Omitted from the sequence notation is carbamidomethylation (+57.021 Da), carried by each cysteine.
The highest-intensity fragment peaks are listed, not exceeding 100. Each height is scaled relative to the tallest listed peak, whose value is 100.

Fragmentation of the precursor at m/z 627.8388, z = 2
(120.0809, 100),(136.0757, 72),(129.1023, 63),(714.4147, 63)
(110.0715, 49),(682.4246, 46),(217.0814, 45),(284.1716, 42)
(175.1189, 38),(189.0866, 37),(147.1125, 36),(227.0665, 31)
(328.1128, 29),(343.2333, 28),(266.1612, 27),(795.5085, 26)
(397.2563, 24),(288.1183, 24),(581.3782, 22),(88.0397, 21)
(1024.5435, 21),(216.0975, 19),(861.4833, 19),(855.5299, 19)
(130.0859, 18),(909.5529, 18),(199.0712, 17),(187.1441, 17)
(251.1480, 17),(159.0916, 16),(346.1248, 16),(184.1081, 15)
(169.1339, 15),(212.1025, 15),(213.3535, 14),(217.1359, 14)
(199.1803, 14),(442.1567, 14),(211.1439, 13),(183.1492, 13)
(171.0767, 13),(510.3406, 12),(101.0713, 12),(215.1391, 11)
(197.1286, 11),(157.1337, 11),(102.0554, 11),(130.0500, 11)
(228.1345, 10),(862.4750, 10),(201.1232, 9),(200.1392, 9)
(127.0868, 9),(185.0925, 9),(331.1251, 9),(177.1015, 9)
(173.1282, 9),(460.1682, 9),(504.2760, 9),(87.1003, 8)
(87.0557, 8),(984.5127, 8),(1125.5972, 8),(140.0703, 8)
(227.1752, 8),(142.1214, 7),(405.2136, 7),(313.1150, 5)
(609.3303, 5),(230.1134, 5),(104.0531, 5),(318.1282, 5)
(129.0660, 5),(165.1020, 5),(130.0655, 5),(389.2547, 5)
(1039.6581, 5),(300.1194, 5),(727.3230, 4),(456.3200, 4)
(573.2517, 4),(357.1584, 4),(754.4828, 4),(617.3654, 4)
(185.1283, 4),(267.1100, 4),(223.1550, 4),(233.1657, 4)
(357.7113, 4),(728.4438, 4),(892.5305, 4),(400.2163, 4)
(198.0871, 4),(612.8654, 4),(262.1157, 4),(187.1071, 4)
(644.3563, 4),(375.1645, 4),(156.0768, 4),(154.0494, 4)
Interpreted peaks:
y1 +K	147.1125
y2 +H	284.1716
y3 +L	397.2563
y4 +I	510.3406
y5 +A	581.3782
y6 +T	682.4246
y7 +L	795.5085
y8 +N	909.5529
b1 +(ac)-S	130.0500
b3 +DT	346.1248
b4 +N	460.1682
b5 +L	573.2517
y1-H2O	129.1023
y1-NH3	130.0859
y2-H2O	266.1612
y7-H2O(2+)	389.2547
y8-NH3	892.5305
b2-H2O	227.0665
b3-H2O	328.1128
b4-H2O	442.1567
b7-H2O	727.3230
a1	102.0554
a2	217.0814
a3	318.1282
internal DTN-H2O	313.1150
internal DTN	331.1251
internal NLTA	400.2163
immonium N	87.0557
immonium D	88.0397
immonium H	110.0715
ID: (ac)-SDTNLTAILHK
Probability: 0.99
Other contenders: none close
Modifications: acetylation on the N-terminus
Elemental formula: C54H91N15O19
Precursor mass error: +1.2 ppm
Bonds covered: 9 of 10
Protein: Sorbitol dehydrogenase (DPMN_113037, A0A9D4KHG1)
Position in protein: 2-12
Species: Dreissena polymorpha

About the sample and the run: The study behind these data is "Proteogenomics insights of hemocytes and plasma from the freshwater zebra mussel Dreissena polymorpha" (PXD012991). The origin of the sample is Dreissena polymorpha. Protein digestion was performed with trypsin. Instrument | Q Exactive.